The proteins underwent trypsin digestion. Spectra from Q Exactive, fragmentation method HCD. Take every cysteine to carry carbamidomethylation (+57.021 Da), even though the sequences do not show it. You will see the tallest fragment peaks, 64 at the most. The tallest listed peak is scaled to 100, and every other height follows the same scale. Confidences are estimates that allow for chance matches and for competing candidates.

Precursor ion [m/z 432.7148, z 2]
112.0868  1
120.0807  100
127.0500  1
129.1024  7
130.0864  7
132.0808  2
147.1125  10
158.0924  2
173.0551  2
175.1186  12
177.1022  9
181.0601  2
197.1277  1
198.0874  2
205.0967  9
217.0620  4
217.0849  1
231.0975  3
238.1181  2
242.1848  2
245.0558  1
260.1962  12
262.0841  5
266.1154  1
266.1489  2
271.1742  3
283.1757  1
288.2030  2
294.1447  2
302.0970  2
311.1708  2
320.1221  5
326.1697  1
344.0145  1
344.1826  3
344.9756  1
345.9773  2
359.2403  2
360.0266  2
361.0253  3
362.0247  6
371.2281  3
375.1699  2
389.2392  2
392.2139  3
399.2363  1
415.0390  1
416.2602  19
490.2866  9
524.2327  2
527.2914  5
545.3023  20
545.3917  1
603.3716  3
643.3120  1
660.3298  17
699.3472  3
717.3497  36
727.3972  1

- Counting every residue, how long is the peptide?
  Number of residues: 8.

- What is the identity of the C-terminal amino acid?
  R, arginine.

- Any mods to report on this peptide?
  Negative.

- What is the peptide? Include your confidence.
  1. FGDEGALR [almost certain]

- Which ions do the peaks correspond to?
  m/z 175.12: y1
m/z 288.20: y2
m/z 359.24: y3
m/z 416.26: y4
m/z 545.30: y5
m/z 660.33: y6
m/z 717.35: y7
m/z 205.10: b2
m/z 320.12: b3
m/z 158.09: y1-NH3
m/z 271.17: y2-NH3
m/z 399.24: y4-NH3
m/z 527.29: y5-H2O
m/z 699.35: y7-H2O
m/z 177.10: a2
m/z 173.06: GD internal
m/z 302.10: GDE internal
m/z 112.09: imm R-NH3
m/z 120.08: imm F

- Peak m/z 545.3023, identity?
  m/z 545.3023 = y5; the last 5 residues (EGALR), charge 1+.

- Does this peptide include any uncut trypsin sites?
  It has none.